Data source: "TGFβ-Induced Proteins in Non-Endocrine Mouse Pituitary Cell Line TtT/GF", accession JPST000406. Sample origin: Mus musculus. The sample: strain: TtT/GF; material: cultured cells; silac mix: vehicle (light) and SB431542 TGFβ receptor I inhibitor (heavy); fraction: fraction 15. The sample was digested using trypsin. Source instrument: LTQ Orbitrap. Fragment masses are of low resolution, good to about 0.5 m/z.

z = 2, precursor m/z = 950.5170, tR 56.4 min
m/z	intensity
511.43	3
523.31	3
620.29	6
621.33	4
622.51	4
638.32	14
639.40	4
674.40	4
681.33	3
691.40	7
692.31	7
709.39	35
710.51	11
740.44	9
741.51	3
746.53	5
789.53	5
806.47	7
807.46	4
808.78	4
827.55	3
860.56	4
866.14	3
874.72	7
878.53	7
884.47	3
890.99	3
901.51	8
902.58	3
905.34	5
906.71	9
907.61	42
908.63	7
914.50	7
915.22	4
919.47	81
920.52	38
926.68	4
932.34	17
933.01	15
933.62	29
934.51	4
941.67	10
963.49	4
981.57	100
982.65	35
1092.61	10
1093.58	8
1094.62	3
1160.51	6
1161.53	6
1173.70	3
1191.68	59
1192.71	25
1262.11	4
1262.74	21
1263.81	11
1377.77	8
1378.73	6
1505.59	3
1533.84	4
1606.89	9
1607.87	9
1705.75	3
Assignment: GHVTQDAPIPGSPLYTIK[Label:13C(6)] (confident, 99%)
Modified residues: a heavy SILAC label on K18
Formula: C80[13C]6H136N22O26
Monoisotopic mass: 1899.0197 Da
Backbone bonds with an ion: 10 of 17
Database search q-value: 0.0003
Taxon: Mus musculus
Observed mass: 1899.019 Da
Order not shown by the fragments: G1-V3, T4-Q5, P13-Y15, T16-K18
Labelled peaks: 981.57 y9; 919.47 b9; 1191.68 y11; 920.52 b9 isotope; 709.39 b7; 982.65 y9 isotope; 1192.71 y11 isotope; 1262.74 y12; 638.32 b6; 1263.81 y12 isotope; 710.51 b7 isotope; 941.67 prec-H2O^2+; 740.44 y6; 1607.87 y15 isotope; 1606.89 y15; 901.51 b9-H2O; 1377.77 y13; 691.40 b7-H2O; 806.47 b8; 1160.51 b12; 620.29 b6-H2O; 1378.73 y13 isotope; 1161.53 b12 isotope; 1533.84 b15; 963.49 y9-H2O; 639.40 b6 isotope; 807.46 b8 isotope; 884.47 y8; 523.31 b5; 681.33 a7; 827.55 y7; 741.51 y6 isotope; 1173.70 y11-H2O